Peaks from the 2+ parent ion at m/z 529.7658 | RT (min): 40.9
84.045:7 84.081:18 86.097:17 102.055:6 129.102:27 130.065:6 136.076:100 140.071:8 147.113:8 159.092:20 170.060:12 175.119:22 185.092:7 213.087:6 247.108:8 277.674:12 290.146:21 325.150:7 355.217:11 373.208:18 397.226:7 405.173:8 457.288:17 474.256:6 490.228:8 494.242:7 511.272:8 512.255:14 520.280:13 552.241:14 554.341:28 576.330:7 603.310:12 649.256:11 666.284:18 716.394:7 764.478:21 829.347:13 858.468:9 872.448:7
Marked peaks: [(147.113, "y1"), (373.208, "y3"), (474.256, "y4"), (872.448, "y8"), (129.102, "y1-H2O"), (84.045, "imm. E-H2O"), (84.081, "imm. K-NH3"), (86.097, "imm. L/I"), (102.055, "imm. E"), (159.092, "imm. W")]
Suggested sequence: WGNNITPEK
Conf.: 0.90
Lower-ranked matches: none found
PTMs: none | Chemical formula: C47H71N13O15 | Theoretical neutral mass: 1057.5193 Da | Explained intensity: 23% | Bond coverage: 4 of 8 | Protein: Arginine--tRNA ligase (argS, D8DXE0) | Protein's organism: Segatella baroniae | Stretches of unproven order: G2-I5, P7-E8
Likely co-fragmented peptide: ETYNFDDR (2+, m/z 530.22): y1 175.119, y2 290.146, y3 405.173, y4 552.241, y5 666.284, y6 829.347

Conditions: Sample source (organism): Segatella baroniae B14. Digested with trypsin. Instrument: Q Exactive HF (fragmentation by HCD).